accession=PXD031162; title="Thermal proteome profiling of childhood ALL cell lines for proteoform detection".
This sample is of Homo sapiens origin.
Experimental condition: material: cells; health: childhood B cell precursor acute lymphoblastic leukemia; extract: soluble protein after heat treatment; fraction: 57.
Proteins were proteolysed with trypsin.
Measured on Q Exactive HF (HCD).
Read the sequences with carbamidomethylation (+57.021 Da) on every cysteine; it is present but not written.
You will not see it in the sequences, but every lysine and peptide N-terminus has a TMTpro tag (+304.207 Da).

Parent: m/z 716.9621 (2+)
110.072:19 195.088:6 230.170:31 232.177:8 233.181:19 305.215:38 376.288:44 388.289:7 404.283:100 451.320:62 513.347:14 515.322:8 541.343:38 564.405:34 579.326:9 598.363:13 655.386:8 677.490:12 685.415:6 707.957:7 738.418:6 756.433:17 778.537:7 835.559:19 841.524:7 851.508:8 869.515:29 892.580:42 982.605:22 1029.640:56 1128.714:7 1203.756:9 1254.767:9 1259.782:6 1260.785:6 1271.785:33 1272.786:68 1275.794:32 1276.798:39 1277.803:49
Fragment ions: {"y1+ +K": 451.32, "y2+ +L": 564.41, "y3+ +I": 677.49, "y4+ +T": 778.54, "y5+ +G": 835.56, "y6+ +G": 892.58, "y7+ +H": 1029.64, "y7++": 515.32, "b1+ +V": 404.28, "b2+ +H": 541.34, "b3+ +G": 598.36, "b4+ +G": 655.39, "b5+ +T": 756.43, "b6+ +I": 869.52, "b7+ +L": 982.61, "b5-H2O+": 738.42, "b6-H2O+": 851.51, "a1+": 376.29, "a2+": 513.35, "a6+": 841.52, "precursor-H2O++": 707.96, "internal HG": 195.09, "Imm-H": 110.07, "tag ion": 305.22}
Sequence: VHGGTILK [0.99]
Modified residues: only the fixed ones | Elemental formula: C53[13C]14H115N13[15N]4O16 | Calculated mass: 1431.9059 Da | Explained intensity: 65% | Bond coverage: 7 of 7 | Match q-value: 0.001 | Taxon: Homo sapiens | Neutral mass: 1431.910 Da | Specificity: one end was not made by the enzyme